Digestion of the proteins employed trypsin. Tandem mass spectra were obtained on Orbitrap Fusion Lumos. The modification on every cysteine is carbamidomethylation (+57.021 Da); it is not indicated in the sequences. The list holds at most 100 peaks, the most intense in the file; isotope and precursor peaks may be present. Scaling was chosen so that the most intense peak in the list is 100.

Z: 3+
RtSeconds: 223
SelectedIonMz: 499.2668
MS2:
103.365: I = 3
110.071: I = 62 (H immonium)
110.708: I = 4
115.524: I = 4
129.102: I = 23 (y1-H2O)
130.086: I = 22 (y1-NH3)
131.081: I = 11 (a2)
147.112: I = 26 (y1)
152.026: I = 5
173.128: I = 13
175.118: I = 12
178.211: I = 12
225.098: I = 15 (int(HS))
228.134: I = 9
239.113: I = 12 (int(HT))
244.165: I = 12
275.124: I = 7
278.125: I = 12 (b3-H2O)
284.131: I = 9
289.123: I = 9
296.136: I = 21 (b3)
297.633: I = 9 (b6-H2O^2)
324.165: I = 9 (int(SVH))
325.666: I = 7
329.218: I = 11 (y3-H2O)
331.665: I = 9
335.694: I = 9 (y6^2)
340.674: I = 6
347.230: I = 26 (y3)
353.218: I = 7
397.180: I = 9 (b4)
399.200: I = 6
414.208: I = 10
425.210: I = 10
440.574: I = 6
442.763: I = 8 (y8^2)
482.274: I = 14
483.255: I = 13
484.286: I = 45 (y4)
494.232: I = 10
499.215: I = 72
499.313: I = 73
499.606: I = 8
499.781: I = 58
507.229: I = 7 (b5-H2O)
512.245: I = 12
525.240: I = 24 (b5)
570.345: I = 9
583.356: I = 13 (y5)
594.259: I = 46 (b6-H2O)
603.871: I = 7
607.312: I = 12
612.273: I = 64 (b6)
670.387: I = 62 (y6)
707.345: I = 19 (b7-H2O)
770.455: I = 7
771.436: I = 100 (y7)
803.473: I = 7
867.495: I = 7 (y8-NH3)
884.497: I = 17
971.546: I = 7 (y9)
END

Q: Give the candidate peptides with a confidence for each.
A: SAHTQSLTSVHSIK, probability 0.99

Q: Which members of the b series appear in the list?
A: b3, b4, b5 and b6.